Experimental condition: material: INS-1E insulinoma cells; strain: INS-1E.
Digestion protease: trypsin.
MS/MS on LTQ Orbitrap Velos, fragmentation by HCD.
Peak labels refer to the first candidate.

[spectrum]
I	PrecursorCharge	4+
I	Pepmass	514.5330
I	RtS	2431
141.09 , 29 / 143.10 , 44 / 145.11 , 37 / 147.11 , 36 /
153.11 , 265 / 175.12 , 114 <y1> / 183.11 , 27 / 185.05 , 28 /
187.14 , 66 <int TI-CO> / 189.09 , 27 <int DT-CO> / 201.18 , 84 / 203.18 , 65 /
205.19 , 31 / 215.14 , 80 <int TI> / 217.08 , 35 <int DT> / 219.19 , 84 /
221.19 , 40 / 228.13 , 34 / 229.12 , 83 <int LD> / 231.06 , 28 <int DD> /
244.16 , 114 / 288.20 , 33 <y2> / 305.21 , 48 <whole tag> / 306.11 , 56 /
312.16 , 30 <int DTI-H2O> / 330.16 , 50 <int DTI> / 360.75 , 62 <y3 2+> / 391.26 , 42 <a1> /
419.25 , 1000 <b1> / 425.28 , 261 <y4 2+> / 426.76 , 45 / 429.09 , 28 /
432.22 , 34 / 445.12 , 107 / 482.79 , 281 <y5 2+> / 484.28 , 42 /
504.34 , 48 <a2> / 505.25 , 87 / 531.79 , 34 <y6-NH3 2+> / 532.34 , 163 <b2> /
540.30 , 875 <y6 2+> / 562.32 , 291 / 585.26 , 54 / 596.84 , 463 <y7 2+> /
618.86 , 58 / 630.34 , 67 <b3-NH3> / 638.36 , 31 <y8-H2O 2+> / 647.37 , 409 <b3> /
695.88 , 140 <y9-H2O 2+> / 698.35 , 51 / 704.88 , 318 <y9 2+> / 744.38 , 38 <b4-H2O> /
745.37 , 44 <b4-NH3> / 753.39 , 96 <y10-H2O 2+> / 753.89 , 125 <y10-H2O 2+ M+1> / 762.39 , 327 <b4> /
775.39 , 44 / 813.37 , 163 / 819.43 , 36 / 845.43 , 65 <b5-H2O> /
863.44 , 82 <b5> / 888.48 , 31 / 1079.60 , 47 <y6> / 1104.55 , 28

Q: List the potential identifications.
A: (itraq8)-NLDDTIDDEK(itraq8)LR
Est. probability: 0.99

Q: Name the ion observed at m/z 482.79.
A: That peak, m/z 482.79, is y5 2+: the last 5 residues (DEKLR), charge 2+.

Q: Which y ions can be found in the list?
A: y1, y2, y3, y4, y5, y6, y7 and y9.

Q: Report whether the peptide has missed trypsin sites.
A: 1, on the C-terminal side of K10.